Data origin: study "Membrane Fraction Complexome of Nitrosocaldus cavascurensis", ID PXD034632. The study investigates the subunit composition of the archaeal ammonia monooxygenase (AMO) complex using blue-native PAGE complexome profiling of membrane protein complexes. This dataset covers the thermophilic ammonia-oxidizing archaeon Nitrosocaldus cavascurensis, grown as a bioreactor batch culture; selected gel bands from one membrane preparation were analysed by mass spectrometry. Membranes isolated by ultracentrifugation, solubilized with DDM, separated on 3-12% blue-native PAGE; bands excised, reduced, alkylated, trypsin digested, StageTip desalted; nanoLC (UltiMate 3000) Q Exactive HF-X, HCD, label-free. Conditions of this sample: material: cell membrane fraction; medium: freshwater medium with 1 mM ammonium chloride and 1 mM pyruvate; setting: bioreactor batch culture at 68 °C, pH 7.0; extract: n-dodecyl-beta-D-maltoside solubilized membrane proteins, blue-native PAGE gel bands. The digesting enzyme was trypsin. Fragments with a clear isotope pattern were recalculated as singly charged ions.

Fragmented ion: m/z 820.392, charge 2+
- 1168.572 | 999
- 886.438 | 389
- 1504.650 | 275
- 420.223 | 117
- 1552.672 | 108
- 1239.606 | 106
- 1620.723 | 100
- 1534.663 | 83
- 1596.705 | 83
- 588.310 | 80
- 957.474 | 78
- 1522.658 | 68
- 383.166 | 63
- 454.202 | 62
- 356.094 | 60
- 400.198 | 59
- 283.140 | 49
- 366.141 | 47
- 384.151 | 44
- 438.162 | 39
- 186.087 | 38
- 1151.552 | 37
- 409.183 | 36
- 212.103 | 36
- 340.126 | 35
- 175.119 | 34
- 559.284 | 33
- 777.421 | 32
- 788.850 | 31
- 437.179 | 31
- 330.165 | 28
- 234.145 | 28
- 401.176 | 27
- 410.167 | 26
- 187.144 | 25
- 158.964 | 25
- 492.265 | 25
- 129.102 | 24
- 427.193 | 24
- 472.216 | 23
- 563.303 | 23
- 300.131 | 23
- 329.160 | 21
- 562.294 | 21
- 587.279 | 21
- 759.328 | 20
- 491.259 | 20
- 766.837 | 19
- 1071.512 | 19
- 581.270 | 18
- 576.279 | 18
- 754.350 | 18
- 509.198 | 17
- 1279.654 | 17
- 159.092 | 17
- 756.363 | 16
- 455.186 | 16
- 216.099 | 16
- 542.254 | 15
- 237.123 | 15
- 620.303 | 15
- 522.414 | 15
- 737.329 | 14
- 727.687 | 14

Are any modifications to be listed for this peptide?
The answer is no.

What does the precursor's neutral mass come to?
Neutral mass = 2 × (m/z − 1.00728) = 1638.769 Da.

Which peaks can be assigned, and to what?
1168.572	y_12
886.438	y_9
420.223	y_4
1239.606	y_13
588.310	y_6
957.474	y_10
383.166	b_4-H2O
454.202	b_5-H2O
283.140	internal APN
384.151	b_4-NH3
186.087	b_2
1151.552	y_12-NH3
212.103	internal PN
175.119	y_1
401.176	b_4
472.216	b_5
300.131	b_3
491.259	y_5
1071.512	y_11
581.270	internal PNAPSN
576.279	y_12-NH3 2+
754.350	b_8
455.186	b_5-NH3
216.099	internal NT
620.303	y_13 2+
737.329	b_8-NH3

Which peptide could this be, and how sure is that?
ANNTAPNAPSNPATGSR, probability 99%

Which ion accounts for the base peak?
m/z 1168.572, ion y_12, the last 12 residues (PNAPSNPATGSR), charge 1+.

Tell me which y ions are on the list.
y1, y4, y5, y6, y9, y10, y11, y12 and y13.

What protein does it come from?
Putative Surface associated S-layer protein (NCAV_0187, A0A2K5AP30), residues 296 to 312.

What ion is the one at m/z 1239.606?
The peak at m/z 1239.606 belongs to y_13, i.e. the last 13 residues (APNAPSNPATGSR), charge 1+.